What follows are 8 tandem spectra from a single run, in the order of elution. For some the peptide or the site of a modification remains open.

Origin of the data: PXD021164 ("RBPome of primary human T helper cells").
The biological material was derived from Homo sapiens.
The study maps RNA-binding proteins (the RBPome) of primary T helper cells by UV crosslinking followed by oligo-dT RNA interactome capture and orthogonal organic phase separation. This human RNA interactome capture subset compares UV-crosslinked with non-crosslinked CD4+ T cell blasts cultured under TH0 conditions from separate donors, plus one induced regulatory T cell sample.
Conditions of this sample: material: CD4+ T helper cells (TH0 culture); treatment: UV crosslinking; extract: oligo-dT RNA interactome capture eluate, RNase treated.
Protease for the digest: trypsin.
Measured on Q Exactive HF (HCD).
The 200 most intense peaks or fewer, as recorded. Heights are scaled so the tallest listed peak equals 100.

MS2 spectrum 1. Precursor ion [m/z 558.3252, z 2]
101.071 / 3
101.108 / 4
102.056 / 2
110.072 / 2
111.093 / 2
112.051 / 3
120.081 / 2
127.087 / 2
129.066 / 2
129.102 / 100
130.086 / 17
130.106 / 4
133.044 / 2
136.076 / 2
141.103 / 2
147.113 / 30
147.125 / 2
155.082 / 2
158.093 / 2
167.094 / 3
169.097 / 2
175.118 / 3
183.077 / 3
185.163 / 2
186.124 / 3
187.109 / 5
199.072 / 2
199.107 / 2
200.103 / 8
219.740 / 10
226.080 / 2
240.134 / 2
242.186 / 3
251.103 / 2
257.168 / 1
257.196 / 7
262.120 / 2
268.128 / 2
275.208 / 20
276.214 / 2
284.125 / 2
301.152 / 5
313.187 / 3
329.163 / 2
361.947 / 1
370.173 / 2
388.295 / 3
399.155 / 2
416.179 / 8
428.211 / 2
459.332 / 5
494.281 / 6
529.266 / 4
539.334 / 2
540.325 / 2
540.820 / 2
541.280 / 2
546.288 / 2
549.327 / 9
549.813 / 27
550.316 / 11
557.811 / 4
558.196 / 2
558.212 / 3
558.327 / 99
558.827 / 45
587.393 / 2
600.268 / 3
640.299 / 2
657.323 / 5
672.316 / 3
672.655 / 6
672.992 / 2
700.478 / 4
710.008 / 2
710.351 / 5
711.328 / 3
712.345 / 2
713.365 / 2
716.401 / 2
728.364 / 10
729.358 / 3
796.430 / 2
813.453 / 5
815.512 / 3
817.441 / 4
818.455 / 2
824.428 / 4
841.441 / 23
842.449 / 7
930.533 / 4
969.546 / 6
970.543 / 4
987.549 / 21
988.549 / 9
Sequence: [Carbamidomethyl]-SGVIQDALKK
How sure: 35%
Annotated peaks: 101.07 (imm. Q), 101.11 (imm. K), 129.10 (y1-H2O), 130.09 (y1-NH3), 130.11 (y1-H2O M+1), 147.11 (y1), 275.21 (y2), 276.21 (y2 M+1), 301.15 (b3), 388.30 (y3), 459.33 (y4), 549.33 (precursor-H2O++), 549.81 (precursor-NH3++), 550.32 (precursor-NH3++ M+1), 558.33 (precursor++), 558.83 (precursor++ M+1), 640.30 (b6-NH3), 657.32 (b6), 710.35 (b7-H2O), 711.33 (b7-NH3), 728.36 (b7), 813.45 (a8), 815.51 (y7), 824.43 (b8-NH3), 841.44 (b8), 842.45 (b8 M+1), 969.55 (b9), 970.54 (b9 M+1)

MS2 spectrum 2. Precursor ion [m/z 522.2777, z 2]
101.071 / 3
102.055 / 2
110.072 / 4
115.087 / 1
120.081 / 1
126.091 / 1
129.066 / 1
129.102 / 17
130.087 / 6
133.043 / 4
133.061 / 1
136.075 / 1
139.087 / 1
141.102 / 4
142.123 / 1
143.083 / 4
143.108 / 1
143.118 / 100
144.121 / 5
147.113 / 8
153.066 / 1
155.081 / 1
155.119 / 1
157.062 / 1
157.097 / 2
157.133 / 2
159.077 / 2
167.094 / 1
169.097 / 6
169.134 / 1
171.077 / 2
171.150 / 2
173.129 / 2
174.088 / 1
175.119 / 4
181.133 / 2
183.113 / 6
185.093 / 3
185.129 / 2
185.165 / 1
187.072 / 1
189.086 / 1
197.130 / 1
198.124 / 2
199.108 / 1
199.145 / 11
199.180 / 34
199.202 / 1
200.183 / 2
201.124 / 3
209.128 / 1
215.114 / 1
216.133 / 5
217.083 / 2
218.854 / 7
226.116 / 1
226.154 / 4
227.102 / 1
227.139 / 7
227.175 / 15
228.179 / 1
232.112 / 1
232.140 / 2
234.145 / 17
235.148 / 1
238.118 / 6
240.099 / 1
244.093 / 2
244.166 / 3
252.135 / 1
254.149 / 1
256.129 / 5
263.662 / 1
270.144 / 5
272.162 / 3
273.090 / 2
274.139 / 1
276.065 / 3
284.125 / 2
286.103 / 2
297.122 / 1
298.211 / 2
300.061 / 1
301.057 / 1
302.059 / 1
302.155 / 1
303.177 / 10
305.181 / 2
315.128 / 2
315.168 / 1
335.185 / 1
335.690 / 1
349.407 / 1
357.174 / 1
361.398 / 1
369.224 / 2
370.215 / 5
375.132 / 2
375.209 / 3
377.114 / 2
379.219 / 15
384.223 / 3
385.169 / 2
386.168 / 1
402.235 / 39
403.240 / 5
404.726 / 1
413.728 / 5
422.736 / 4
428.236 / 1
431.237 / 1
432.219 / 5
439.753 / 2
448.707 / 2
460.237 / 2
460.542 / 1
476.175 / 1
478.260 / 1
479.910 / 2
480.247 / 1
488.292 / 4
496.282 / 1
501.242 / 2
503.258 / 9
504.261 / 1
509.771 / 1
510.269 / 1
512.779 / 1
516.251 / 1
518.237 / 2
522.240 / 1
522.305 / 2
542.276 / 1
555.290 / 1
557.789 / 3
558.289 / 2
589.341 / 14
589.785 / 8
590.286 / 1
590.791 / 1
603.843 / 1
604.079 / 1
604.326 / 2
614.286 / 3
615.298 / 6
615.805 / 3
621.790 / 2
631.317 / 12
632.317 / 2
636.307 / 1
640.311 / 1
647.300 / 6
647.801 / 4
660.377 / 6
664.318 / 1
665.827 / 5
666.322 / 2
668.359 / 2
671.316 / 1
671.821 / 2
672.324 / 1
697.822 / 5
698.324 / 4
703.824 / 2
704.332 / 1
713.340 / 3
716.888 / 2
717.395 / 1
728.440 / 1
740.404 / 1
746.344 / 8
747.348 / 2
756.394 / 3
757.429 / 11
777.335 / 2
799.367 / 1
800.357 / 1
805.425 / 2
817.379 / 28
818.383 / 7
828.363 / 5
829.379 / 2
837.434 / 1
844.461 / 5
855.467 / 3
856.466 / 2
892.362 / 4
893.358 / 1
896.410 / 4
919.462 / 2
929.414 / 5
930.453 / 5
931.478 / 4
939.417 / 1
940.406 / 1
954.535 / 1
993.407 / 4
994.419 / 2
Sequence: LLADQAE[Carbamidomethyl]AR
How sure: 40%
Annotated peaks: 101.07 (imm. Q), 175.12 (y1), 199.18 (a2), 200.18 (a2 M+1), 227.18 (b2), 228.18 (b2 M+1), 252.14 (y4++), 298.21 (b3), 432.22 (y3), 503.26 (y4), 504.26 (y4 M+1), 614.29 (y5-NH3), 631.32 (y5), 632.32 (y5 M+1), 746.34 (y6), 747.35 (y6 M+1), 799.37 (y7-H2O), 800.36 (y7-NH3), 817.38 (y7), 818.38 (y7 M+1), 930.45 (y8)

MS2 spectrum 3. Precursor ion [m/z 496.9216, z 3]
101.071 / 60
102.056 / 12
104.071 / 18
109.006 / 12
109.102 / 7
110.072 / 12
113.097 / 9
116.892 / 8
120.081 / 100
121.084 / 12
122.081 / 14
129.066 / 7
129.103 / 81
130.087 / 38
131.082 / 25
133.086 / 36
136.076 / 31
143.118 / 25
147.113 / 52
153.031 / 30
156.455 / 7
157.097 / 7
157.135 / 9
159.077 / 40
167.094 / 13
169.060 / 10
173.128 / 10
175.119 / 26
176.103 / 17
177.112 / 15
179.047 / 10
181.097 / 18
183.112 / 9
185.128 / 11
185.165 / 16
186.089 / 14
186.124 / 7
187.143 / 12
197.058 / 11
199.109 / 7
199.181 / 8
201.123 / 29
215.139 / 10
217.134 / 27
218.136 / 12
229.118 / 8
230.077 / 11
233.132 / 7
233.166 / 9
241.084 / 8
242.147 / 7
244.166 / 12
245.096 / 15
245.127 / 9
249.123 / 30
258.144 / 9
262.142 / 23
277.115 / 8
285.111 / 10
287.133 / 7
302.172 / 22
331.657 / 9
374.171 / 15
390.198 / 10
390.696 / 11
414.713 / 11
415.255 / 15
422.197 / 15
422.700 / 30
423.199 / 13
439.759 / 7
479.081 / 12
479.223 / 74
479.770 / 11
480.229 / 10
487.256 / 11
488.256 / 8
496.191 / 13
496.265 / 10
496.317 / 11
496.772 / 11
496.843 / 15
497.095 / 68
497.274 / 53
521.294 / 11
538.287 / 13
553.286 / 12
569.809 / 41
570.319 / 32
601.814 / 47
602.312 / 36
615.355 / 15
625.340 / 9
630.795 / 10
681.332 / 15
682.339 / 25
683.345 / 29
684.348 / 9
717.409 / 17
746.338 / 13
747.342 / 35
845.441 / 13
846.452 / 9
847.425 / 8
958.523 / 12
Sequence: TGQPM[Oxidation]IH[Carbamidomethyl]IYLDK
How sure: 75%
Annotated peaks: 101.07 (imm. Q), 110.07 (imm. H), 129.10 (y1-H2O), 130.09 (y1-NH3), 131.08 (a2), 136.08 (imm. Y), 147.11 (y1), 159.08 (b2), 262.14 (y2), 287.13 (b3), 414.71 (y6-NH3++), 479.77 (y7++), 538.29 (y4), 553.29 (y8++), 601.81 (y9++), 602.31 (y9++ M+1), 845.44 (y6), 846.45 (y6 M+1), 958.52 (y7)

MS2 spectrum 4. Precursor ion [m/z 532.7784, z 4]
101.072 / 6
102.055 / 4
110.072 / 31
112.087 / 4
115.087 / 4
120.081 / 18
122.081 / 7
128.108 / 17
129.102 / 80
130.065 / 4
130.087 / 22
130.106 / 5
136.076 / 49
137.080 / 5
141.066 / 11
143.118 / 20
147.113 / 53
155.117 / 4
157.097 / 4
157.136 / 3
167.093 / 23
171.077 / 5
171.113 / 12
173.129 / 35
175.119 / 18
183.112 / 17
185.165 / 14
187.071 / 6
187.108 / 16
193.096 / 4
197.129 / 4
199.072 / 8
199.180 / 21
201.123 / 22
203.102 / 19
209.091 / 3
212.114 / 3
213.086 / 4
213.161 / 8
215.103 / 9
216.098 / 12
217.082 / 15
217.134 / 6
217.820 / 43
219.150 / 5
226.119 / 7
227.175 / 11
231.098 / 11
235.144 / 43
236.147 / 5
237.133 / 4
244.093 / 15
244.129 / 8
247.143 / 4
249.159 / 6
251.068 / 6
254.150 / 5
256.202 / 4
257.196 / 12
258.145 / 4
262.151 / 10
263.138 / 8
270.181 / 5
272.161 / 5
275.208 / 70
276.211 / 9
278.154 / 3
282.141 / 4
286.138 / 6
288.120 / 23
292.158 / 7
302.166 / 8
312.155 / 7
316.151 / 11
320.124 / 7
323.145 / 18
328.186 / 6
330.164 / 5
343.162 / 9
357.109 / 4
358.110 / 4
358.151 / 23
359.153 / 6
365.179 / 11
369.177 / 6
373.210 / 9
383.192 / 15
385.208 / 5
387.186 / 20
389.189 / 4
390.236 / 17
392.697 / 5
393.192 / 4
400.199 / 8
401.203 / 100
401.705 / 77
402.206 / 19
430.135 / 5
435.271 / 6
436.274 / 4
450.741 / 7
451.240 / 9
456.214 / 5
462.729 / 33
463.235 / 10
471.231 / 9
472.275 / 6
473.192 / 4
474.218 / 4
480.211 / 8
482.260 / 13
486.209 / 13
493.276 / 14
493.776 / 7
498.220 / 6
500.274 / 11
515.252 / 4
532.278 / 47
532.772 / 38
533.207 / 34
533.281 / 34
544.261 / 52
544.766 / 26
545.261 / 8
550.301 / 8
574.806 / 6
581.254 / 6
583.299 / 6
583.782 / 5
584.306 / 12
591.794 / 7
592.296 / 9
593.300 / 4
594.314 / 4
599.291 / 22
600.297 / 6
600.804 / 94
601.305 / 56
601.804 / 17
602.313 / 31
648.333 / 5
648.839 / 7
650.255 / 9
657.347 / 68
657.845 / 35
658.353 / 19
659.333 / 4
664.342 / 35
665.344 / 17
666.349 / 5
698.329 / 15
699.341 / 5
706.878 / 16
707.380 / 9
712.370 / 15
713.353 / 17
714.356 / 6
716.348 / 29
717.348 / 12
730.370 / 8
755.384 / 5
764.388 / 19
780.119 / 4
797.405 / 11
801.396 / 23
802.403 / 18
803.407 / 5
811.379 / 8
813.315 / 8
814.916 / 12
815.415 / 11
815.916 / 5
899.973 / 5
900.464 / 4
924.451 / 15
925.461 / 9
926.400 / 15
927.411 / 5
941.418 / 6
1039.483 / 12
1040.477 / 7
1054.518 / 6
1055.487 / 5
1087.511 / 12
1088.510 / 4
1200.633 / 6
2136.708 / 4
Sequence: VTEGLTDVILYH[Carbamidomethyl]QPDDKK
How sure: 75%
Annotated peaks: 101.07 (imm. Q), 102.06 (imm. E), 110.07 (imm. H), 129.10 (y1-H2O), 130.09 (y1-NH3), 130.11 (y1-H2O M+1), 136.08 (imm. Y), 137.08 (imm. Y M+1), 143.12 (internal GL-CO), 147.11 (y1), 171.11 (internal GL), 173.13 (a2), 183.11 (b2-H2O), 185.17 (internal VI-CO), 187.07 (internal EG), 187.11 (y3-NH3++), 199.07 (internal TD-H2O), 199.18 (internal IL-CO), 201.12 (b2), 203.10 (internal TE-CO), 213.09 (internal PD), 213.16 (internal VI), 215.10 (internal DV), 217.08 (internal TD), 226.12 (internal QP), 227.18 (internal IL), 231.10 (internal TE), 244.13 (y6+++), 254.15 (internal GLT-H2O), 257.20 (y2-H2O), 272.16 (internal GLT), 275.21 (y2), 276.21 (y2 M+1), 288.12 (internal TEG), 302.17 (a3), 312.16 (b3-H2O), 316.15 (internal TDV), 323.15 (internal H[Carbamidomethyl]Q), 328.19 (internal DVI), 330.16 (b3), 358.15 (internal YH[Carbamidomethyl]), 359.15 (internal DDK), 369.18 (b4-H2O), 373.21 (y3-NH3), 387.19 (b4), 390.24 (y3), 401.20 (internal TEGL), 402.21 (internal TEGL M+1), 462.73 (y7++), 463.24 (y7++ M+1), 471.23 (internal LYH[Carbamidomethyl]), 472.28 (a5), 482.26 (b5-H2O), 486.21 (internal YH[Carbamidomethyl]Q), 500.27 (b5), 544.26 (y8++), 544.77 (y8++ M+1), 583.30 (b6-H2O), 584.31 (y5-H2O), 591.79 (y9-H2O++), 592.30 (y9-NH3++), 599.29 (internal LYH[Carbamidomethyl]Q), 600.30 (internal LYH[Carbamidomethyl]Q M+1), 600.80 (y9++), 601.31 (y9++ M+1), 601.80 (y9++ M+2), 648.33 (y10-H2O++), 648.84 (y10-NH3++), 657.35 (y10++), 657.85 (y10++ M+1), 698.33 (b7-H2O), 706.88 (y11++), 707.38 (y11++ M+1), 712.37 (y6-H2O), 713.35 (y6-NH3), 714.36 (y6-NH3 M+1), 716.35 (b7), 717.35 (b7 M+1), 730.37 (y6), 755.38 (b13-NH3++), 764.39 (y12++), 797.41 (b8-H2O), 814.92 (y13++), 815.42 (y13++ M+1), 815.92 (y13++ M+2), 899.97 (y15++), 924.45 (y7), 925.46 (y7 M+1), 1087.51 (y8), 1088.51 (y8 M+1)

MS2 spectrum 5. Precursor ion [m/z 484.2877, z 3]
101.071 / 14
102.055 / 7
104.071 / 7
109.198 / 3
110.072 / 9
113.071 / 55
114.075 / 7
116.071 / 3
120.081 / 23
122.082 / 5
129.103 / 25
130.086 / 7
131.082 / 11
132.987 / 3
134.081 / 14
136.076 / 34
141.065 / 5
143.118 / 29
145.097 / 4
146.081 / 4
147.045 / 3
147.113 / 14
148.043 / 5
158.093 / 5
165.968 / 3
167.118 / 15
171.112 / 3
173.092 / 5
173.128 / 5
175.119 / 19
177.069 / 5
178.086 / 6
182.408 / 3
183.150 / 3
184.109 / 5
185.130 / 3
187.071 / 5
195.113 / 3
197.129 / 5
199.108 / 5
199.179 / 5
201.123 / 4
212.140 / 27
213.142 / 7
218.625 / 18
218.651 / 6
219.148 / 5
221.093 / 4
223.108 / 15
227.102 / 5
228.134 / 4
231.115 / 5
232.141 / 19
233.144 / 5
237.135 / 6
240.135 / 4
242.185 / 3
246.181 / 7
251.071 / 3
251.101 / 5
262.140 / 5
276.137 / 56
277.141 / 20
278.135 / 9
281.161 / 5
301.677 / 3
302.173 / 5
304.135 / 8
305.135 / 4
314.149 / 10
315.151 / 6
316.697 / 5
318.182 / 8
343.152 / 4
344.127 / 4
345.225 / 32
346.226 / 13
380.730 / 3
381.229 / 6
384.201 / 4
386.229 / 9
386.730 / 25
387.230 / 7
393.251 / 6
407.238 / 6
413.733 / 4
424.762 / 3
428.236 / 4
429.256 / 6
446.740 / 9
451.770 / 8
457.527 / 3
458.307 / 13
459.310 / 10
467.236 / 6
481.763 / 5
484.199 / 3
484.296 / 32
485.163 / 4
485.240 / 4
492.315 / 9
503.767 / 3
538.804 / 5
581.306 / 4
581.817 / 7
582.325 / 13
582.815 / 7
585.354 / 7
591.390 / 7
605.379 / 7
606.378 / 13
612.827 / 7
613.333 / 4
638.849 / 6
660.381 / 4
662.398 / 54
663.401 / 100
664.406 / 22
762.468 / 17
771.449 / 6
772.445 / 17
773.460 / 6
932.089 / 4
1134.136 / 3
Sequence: [Carbamidomethyl]-LVHPGVAEVVFVK
How sure: 20%
Alternatives: LVH[Carbamidomethyl]PGVAEVVFVK, probability 15%
The site of the modification is ambiguous.
Annotated peaks for the leading candidate: 102.06 (imm. E), 110.07 (imm. H), 120.08 (imm. F), 129.10 (y1-H2O), 130.09 (y1-NH3), 143.12 (a1), 147.11 (y1), 171.11 (b1), 197.13 (y3++), 242.19 (a2), 246.18 (y2), 281.16 (b5++), 393.25 (y3), 407.24 (b3), 492.32 (y4), 582.33 (y11-H2O++), 582.82 (y11-NH3++), 591.39 (y5), 660.38 (b6), 773.46 (y7-H2O)

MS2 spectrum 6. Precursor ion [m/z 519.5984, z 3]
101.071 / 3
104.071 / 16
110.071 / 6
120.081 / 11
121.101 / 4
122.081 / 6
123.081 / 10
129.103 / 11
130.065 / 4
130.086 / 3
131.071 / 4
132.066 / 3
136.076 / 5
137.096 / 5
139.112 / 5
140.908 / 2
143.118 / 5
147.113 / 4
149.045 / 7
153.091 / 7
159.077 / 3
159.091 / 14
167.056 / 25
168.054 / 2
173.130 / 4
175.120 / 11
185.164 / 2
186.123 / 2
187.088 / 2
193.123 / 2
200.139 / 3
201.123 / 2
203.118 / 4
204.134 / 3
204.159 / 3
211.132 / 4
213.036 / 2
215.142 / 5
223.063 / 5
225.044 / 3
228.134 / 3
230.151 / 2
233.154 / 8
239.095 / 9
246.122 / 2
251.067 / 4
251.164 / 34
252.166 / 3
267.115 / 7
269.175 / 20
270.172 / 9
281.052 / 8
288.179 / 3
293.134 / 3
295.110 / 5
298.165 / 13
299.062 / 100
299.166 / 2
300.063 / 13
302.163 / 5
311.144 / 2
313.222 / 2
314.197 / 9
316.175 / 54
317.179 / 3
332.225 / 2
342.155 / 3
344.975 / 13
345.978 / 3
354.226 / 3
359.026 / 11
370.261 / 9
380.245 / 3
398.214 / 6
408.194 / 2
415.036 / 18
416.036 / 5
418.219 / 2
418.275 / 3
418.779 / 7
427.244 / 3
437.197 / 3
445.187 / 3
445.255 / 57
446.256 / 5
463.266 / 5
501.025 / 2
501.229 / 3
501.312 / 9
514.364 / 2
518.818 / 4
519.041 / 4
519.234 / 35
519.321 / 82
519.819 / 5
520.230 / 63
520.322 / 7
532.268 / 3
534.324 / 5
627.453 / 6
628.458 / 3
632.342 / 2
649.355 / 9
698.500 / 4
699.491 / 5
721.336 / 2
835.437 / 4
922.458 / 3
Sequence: M[Oxidation]FIGGLSWDTTK[Carbamidomethyl]K
How sure: 70%
Annotated peaks: 120.08 (imm. F), 129.10 (y1-H2O), 130.09 (y1-NH3), 147.11 (y1), 159.09 (imm. W), 267.12 (a2), 295.11 (b2), 316.18 (y5-H2O++), 332.23 (y2), 408.19 (b3), 418.22 (y6++), 534.32 (y4), 649.36 (y5), 835.44 (y6), 922.46 (y7)

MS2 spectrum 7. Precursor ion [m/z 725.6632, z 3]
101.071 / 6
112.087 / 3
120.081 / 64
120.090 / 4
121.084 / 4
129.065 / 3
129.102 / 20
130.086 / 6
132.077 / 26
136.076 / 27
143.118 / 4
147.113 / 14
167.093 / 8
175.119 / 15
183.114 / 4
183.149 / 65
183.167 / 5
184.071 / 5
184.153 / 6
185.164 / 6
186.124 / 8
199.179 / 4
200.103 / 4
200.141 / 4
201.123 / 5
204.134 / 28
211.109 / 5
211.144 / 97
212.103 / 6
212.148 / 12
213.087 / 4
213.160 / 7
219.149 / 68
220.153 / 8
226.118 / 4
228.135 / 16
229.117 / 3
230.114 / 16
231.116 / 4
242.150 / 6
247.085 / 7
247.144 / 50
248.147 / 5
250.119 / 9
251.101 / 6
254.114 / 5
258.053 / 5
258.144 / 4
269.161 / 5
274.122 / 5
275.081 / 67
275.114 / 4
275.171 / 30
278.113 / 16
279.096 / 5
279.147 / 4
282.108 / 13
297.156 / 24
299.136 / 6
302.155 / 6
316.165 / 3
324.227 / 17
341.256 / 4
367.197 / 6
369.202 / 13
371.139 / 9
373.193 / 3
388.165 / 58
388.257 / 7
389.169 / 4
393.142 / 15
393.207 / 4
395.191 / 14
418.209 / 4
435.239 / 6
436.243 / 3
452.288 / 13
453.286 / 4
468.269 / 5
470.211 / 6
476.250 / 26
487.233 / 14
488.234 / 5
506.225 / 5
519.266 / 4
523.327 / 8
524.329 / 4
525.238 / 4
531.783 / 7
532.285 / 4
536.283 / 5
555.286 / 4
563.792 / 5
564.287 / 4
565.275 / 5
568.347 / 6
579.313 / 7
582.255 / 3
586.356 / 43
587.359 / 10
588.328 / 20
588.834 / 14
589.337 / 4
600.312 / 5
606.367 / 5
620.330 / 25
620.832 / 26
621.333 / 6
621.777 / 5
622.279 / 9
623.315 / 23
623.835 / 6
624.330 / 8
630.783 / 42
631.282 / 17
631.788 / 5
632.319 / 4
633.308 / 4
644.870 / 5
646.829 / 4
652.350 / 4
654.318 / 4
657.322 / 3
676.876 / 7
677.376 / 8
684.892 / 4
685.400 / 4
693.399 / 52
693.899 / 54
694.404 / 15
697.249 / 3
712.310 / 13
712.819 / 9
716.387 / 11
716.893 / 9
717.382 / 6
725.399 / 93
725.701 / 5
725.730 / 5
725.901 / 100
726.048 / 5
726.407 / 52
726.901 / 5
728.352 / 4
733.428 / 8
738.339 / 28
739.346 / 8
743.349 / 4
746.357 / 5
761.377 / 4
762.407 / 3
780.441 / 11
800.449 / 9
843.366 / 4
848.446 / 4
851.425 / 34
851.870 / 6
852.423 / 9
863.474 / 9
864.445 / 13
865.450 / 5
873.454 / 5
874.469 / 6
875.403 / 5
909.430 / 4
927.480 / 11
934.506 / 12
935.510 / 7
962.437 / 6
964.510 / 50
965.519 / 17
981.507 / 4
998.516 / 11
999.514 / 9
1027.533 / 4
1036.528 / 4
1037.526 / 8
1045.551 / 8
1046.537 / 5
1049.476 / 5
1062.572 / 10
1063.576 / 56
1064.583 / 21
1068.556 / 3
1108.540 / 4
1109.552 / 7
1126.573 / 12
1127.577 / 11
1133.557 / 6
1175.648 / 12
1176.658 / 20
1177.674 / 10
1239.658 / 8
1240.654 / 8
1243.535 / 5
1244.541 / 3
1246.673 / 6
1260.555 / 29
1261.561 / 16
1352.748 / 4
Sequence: FVINYDYPNSSEDYVH[Carbamidomethyl]R
How sure: 75%
Annotated peaks: 112.09 (imm. R-NH3), 120.08 (imm. F), 121.08 (imm. F M+1), 136.08 (imm. Y), 175.12 (y1), 219.15 (a2), 220.15 (a2 M+1), 247.14 (b2), 248.15 (b2 M+1), 299.14 (internal PNS), 316.17 (y4++), 369.20 (y2), 393.14 (internal NYD), 468.27 (y3), 506.23 (internal INYD), 525.24 (y8++), 582.26 (y9++), 621.78 (y10-H2O++), 622.28 (y10-NH3++), 630.78 (y10++), 631.28 (y10++ M+1), 631.79 (y10++ M+2), 712.31 (y11++), 728.35 (y5-H2O), 746.36 (y5), 875.40 (y6), 962.44 (y7), 1049.48 (y8), 1243.54 (y10-NH3), 1244.54 (y10-NH3 M+1), 1260.56 (y10), 1261.56 (y10 M+1)

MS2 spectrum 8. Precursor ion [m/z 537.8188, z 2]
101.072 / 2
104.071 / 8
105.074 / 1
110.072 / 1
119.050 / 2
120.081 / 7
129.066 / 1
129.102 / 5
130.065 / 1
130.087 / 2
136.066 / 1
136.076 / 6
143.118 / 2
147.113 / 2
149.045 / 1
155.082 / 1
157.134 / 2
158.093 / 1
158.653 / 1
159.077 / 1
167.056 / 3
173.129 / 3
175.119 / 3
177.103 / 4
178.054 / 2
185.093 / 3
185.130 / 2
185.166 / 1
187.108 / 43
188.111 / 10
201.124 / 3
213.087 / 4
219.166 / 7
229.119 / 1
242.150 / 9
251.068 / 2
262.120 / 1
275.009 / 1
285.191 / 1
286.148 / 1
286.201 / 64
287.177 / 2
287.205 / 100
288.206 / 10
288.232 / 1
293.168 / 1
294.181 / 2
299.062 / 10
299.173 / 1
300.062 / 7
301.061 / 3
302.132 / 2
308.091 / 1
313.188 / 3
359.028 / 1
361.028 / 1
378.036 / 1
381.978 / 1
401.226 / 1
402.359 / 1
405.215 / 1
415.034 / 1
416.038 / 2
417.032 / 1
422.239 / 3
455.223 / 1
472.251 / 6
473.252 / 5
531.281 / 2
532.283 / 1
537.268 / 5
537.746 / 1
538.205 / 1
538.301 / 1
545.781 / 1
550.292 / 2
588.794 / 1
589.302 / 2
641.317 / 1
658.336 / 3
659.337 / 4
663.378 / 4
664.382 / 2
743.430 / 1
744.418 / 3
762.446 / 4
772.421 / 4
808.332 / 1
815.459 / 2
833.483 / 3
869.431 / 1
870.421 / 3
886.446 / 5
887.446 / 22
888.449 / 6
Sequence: GALAVLQQFK
How sure: 90%
Annotated peaks: 101.07 (a2), 120.08 (imm. F), 129.07 (b2), 129.10 (y1-H2O), 130.09 (y1-NH3), 147.11 (y1), 242.15 (b3), 285.19 (a4), 294.18 (y2), 313.19 (b4), 405.22 (y3-NH3), 422.24 (y3), 532.28 (y4-H2O), 550.29 (y4), 663.38 (y5), 664.38 (y5 M+1), 762.45 (y6), 833.48 (y7)